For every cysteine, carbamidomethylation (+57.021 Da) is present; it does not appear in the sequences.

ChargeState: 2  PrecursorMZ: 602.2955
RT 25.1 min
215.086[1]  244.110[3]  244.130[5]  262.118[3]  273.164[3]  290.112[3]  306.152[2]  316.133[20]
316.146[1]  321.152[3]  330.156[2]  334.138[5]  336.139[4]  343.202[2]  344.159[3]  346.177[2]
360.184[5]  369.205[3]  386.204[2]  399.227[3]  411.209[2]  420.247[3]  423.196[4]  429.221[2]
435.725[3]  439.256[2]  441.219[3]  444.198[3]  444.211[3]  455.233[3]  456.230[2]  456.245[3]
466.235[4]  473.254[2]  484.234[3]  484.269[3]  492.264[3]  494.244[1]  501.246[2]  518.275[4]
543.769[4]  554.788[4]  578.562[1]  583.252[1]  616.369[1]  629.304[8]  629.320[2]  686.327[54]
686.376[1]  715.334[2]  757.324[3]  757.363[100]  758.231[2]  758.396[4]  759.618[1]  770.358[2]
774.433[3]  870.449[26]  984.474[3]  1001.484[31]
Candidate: TTMIAGGAYYR
Estimated probability: 0.99
Mods: none
Chemical formula: C53H82N14O16S
Theoretical neutral mass: 1202.5754 Da
Precursor error: +0.9 ppm
Explained intensity: 68%
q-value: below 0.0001
Neutral mass: 1202.576 Da
Annotation: a3 at 306.152 | b3-H2O at 316.133 | y2-NH3 at 321.152 | b3 at 334.138 | int TMI at 346.177 | b4-H2O at 429.221 | y8²⁺ at 435.725 | y3 at 501.246 | y5 at 629.304 | y6 at 686.327 | y7 at 757.363 | y8 at 870.449 | y9-NH3 at 984.474 | y9 at 1001.484

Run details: Material from Brucella abortus was analysed. Recorded for this sample: material: cell lysate; extract: Strep-tag affinity pull-down of MpcA (MagStrep XT beads). The protein sample was treated with trypsin for digestion. Data acquired on timsTOF Pro.